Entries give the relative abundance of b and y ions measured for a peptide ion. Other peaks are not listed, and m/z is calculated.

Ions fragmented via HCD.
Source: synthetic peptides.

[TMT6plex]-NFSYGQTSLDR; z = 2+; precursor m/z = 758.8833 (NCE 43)
1342.648	20 [b10+]
1173.553	20 [y10+]
1027.505	30 [b7+]
1026.485	30 [y9+]
939.453	30 [y8+]
926.457	60 [b6+]
798.398	120 [b5+]
776.390	50 [y7+]
741.377	120 [b4+]
719.368	10 [y6+]
591.310	40 [y5+]
578.314	290 [b3+]
491.282	210 [b2+]
490.262	70 [y4+]
403.230	40 [y3+]
344.213	529 [b1+]
290.146	70 [y2+]
175.119	999 [y1+]

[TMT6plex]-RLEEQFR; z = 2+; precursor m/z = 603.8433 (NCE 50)
885.499	30 [b5+]
821.415	110 [y6+]
757.441	220 [b4+]
708.331	70 [y5+]
628.398	100 [b3+]
579.289	140 [y4+]
499.355	40 [b2+]
450.246	170 [y3+]
443.253	40 [b5++]
386.271	220 [b1+]
379.224	130 [b4++]
322.187	140 [y2+]
175.119	999 [y1+]

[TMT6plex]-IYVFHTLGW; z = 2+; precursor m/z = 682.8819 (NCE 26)
1103.645	20 [b7+]
1022.509	20 [y8+]
990.561	80 [b6+]
889.513	250 [b5+]
760.378	20 [y6+]
752.454	460 [b4+]
613.309	80 [y5+]
605.386	140 [b3+]
580.837	709 [b8++]
552.326	330 [b7++]
506.318	40 [b2+]
495.784	999 [b6++]
476.250	80 [y4+]
445.260	380 [b5++]
375.203	50 [y3+]
343.254	50 [b1+]
262.119	140 [y2+]
205.097	50 [y1+]

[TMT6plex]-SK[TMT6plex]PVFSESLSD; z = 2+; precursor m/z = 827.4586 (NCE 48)
1233.724	42 [b7+]
1104.682	69 [b6+]
1017.650	97 [b5+]
870.581	194 [b4+]
771.513	111 [b3+]
674.460	610 [b2+]
660.882	180 [b8++]
617.366	596 [b7++]
552.845	929 [b6++]
509.328	999 [b5++]
317.202	680 [b1+]
221.077	596 [y2+]
134.045	277 [y1+]

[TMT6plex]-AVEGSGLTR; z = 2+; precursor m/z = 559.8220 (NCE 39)
944.525	190 [b8+]
843.477	340 [b7+]
818.437	320 [y8+]
730.393	729 [b6+]
719.368	260 [y7+]
673.372	130 [b5+]
590.326	440 [y6+]
586.340	80 [b4+]
533.304	50 [y5+]
529.318	320 [b3+]
446.272	50 [y4+]
400.276	220 [b2+]
301.207	470 [b1+]
276.167	60 [y2+]
175.119	999 [y1+]

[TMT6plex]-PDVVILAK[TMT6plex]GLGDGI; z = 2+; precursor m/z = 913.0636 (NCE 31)
1383.877	60 [y12+]
1284.809	40 [y11+]
1185.740	70 [y10+]
1072.656	60 [y9+]
959.572	90 [y8+]
937.592	50 [b7+]
888.535	70 [y7+]
866.555	80 [b6+]
847.516	70 [b13++]
819.006	999 [b12++]
761.492	70 [b11++]
753.471	110 [b5+]
732.981	200 [b10++]
676.439	70 [b9++]
647.929	220 [b8++]
640.387	130 [b4+]
541.318	110 [b3+]
531.277	10 [y6+]
442.250	320 [b2+]

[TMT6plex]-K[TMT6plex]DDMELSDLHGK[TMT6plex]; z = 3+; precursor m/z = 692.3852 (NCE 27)
1505.792	90 [b9+]
1392.708	90 [b8+]
1258.666	110 [y9+]
885.499	70 [y6+]
821.929	430 [b10++]
817.482	90 [b3+]
798.467	90 [y5+]
753.400	569 [b9++]
696.858	999 [b8++]
683.440	160 [y4+]
639.344	130 [b7++]
629.837	140 [y9++]
595.828	170 [b6++]
587.428	50 [b1+]
570.356	470 [y3+]
539.286	160 [b5++]
499.795	80 [y7++]
474.765	60 [b4++]
443.253	90 [y6++]
433.297	719 [y2+]
409.245	440 [b3++]
399.737	50 [y5++]
376.276	270 [y1+]
351.731	210 [b2++]
342.224	220 [y4++]
285.682	440 [y3++]

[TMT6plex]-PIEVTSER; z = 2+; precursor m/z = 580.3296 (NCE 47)
856.498	30 [b6+]
833.436	70 [y7+]
769.466	70 [b5+]
720.352	90 [y6+]
668.418	200 [b4+]
591.310	240 [y5+]
569.350	919 [b3+]
492.241	90 [y4+]
440.307	350 [b2+]
391.194	130 [y3+]
327.223	40 [b1+]
304.162	110 [y2+]
175.119	999 [y1+]

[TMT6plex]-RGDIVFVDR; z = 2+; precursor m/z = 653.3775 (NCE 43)
920.484	70 [y8+]
917.541	70 [b6+]
770.472	80 [b5+]
748.435	140 [y6+]
671.404	90 [b4+]
635.351	40 [y5+]
566.322	80 [b8++]
558.320	250 [b3+]
536.283	60 [y4+]
459.274	110 [b6++]
443.293	30 [b2+]
389.214	30 [y3+]
386.271	110 [b1+]
385.740	140 [b5++]
336.206	100 [b4++]
290.146	50 [y2+]
175.119	999 [y1+]

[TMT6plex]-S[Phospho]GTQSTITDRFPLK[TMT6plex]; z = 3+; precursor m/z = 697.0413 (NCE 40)
1406.820	20 [y10+]
1319.788	20 [y9+]
1218.741	20 [y8+]
1105.657	40 [y7+]
1004.609	30 [y6+]
889.582	40 [y5+]
846.978	90 [y13++]
818.467	50 [y12++]
767.943	50 [y11++]
733.481	340 [y4+]
703.914	90 [y10++]
683.296	50 [b4+]
678.822	20 [b10++]
660.398	70 [y9++]
609.874	50 [y8++]
586.413	999 [y3+]
555.238	30 [b3+]
553.332	60 [y7++]
502.808	50 [y6++]
489.360	250 [y2+]
454.190	20 [b2+]
445.295	959 [y5++]
397.169	180 [b1+]
376.276	979 [y1+]
367.244	40 [y4++]
293.710	180 [y3++]

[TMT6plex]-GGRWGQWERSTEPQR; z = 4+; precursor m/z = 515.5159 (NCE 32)
780.371	158 [y12++]
717.353	158 [y6+]
687.331	210 [y11++]
658.821	105 [y10++]
630.321	158 [y5+]
628.982	579 [b14+++]
594.791	315 [y9++]
593.801	263 [b8++]
586.295	105 [b13+++]
553.945	999 [b12+++]
529.273	263 [y4+]
510.930	105 [b11+++]
501.752	105 [y8++]
448.237	263 [b9+++]
437.230	210 [y7++]
436.240	105 [b6++]
400.230	789 [y3+]
250.661	210 [b3++]
200.619	105 [y3++]
175.119	421 [y1+]

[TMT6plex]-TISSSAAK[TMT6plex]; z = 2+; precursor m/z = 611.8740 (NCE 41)
892.530	270 [y7+]
847.472	350 [b7+]
779.446	729 [y6+]
776.435	310 [b6+]
705.398	360 [b5+]
692.414	240 [y5+]
618.366	290 [b4+]
605.382	250 [y4+]
531.334	400 [b3+]
518.350	240 [y3+]
447.313	410 [y2+]
444.302	450 [b2+]
376.276	659 [y1+]
331.218	999 [b1+]

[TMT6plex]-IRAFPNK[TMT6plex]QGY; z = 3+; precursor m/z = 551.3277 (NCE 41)
1153.620	138 [y8+]
1082.583	172 [y7+]
935.515	999 [y6+]
928.557	930 [b6+]
838.462	448 [y5+]
814.514	69 [b5+]
724.419	620 [y4+]
717.461	517 [b4+]
655.364	69 [y9++]
643.411	276 [b7++]
570.393	276 [b3+]
499.355	276 [b2+]
468.261	103 [y6++]
464.782	448 [b6++]
407.760	138 [b5++]
367.161	69 [y3+]
359.234	276 [b4++]
343.254	551 [b1+]
285.700	207 [b3++]
250.181	758 [b2++]
239.103	276 [y2+]
182.081	723 [y1+]